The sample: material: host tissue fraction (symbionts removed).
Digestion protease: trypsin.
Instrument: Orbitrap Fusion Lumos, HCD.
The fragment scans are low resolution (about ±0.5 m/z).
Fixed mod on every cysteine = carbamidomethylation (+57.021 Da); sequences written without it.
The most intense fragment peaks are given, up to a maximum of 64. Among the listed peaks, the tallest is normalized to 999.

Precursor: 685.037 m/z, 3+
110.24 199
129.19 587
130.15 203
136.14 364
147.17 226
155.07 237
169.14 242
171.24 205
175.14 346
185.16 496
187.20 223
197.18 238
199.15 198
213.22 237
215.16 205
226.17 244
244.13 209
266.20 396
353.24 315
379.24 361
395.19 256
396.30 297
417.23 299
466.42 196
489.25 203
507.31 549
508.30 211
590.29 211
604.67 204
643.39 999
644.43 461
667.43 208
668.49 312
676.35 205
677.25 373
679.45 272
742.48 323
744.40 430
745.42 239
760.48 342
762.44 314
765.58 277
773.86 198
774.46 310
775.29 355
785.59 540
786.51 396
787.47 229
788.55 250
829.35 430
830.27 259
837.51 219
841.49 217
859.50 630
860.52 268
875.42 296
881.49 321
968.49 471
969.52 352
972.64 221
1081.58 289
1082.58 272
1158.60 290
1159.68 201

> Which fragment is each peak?
110.24 [immonium H], 175.14 [y1], 379.24 [b4], 417.23 [y4], 489.25 [b5-H2O], 507.31 [b5], 508.30 [b5 isotope], 643.39 [y6], 644.43 [y6 isotope], 679.45 [precursor-H2O+++], 744.40 [y7], 745.42 [y7 isotope], 773.86 [y15++], 788.55 [b8], 841.49 [b9-H2O], 859.50 [b9], 860.52 [b9 isotope], 881.49 [y8], 968.49 [y9], 969.52 [y9 isotope], 972.64 [b10], 1081.58 [y10]

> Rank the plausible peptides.
AAVHQPALAILSHTPEGANR (prob. 99%)

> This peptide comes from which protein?
Cytosol aminopeptidase domain-containing protein (A0A913WUM5), residues 226 to 245.

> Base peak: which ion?
m/z 643.39 is labelled y6, which refers to the last 6 residues (PEGANR), charge 1+.

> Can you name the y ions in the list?
y1, y4, y6, y7, y8, y9, y10 and y15.

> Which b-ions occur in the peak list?
b4, b5, b8, b9 and b10.